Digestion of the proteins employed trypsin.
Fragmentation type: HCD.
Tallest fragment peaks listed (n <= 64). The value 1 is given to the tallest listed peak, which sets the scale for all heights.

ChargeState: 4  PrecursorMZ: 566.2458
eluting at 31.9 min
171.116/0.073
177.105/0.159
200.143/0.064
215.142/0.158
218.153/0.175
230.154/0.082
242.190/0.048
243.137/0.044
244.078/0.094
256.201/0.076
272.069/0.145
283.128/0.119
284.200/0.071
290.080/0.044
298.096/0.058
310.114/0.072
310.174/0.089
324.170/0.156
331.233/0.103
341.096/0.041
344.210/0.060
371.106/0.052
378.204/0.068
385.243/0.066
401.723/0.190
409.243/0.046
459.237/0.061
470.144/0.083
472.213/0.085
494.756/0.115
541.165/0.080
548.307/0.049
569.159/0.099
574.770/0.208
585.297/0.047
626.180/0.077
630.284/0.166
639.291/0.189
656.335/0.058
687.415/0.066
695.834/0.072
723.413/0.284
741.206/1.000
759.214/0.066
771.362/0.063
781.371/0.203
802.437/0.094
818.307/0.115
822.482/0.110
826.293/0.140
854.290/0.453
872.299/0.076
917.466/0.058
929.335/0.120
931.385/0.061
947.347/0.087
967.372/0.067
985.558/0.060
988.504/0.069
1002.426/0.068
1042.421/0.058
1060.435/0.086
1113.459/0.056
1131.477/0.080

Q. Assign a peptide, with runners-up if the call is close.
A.
1) EC[Carbamidomethyl]C[Carbamidomethyl]HGDLLEC[Carbamidomethyl]ADDRAELAK	0.99

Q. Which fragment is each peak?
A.
- 272.069: b2-H2O
- 290.080: b2
- 298.096: internal-C[Carbamidomethyl]H
- 310.114: internal-HGD
- 331.233: y3
- 344.210: y6++
- 371.106: b6-H2O++
- 401.723: y7++
- 459.237: y8++
- 470.144: internal-C[Carbamidomethyl]HGD
- 472.213: internal-DRAE
- 494.756: y9++
- 569.159: b4-H2O
- 574.770: y10++
- 626.180: b5-H2O
- 630.284: y11-H2O++
- 639.291: y11++
- 687.415: y6
- 695.834: y12++
- 741.206: b6-H2O
- 759.214: b6
- 802.437: y7
- 854.290: b7-H2O
- 872.299: b7
- 917.466: y8
- 967.372: b8-H2O
- 988.504: y9
- 1131.477: prec++

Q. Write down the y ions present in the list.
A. y3, y6, y7, y8, y9, y10, y11 and y12.

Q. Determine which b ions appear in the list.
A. b2, b6 and b7.

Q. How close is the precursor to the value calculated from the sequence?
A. Error +1.3 ppm vs. calculated m/z 566.2451.

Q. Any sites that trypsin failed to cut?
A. Uncut after R14; total 1.